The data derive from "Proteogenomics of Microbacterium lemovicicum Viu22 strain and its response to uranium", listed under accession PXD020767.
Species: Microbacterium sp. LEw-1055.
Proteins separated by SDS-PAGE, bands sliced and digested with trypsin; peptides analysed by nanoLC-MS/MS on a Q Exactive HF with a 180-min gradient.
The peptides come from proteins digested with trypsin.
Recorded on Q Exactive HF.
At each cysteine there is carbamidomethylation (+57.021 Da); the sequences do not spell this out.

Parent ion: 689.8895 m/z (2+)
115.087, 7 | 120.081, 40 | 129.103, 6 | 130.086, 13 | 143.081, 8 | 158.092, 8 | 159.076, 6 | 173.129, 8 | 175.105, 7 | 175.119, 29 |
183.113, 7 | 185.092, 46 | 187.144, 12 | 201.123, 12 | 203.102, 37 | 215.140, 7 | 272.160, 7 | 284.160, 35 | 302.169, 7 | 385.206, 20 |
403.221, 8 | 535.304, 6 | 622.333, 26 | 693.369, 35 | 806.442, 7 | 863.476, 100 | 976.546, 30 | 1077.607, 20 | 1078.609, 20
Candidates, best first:
1. TTVTLGLASAAFAR (99%)
Modifications: none
Elemental formula: C61H103N17O19
Calculated monoisotopic mass: 1377.7616 Da
Error: +2.1 ppm
Matched intensity: 97%
Bonds covered: 9 of 13
Order not shown by the fragments: A10-A13
Assigned peaks: 115.09 -> internal AA-CO, 120.08 -> immonium F, 143.08 -> internal AA, 158.09 -> y1-NH3, 159.08 -> internal AS, 173.13 -> internal TV-CO, 175.11 -> a2, 175.12 -> y1, 183.11 -> internal TV-H2O, 185.09 -> b2-H2O, 187.14 -> internal TL-CO, 201.12 -> internal TV, 203.10 -> b2, 215.14 -> internal TL, 272.16 -> internal TLG, 284.16 -> b3-H2O, 302.17 -> b3, 385.21 -> b4-H2O, 403.22 -> b4, 535.30 -> y5, 622.33 -> y6, 693.37 -> y7, 806.44 -> y8, 863.48 -> y9, 976.55 -> y10, 1077.61 -> y11, 1078.61 -> y11+i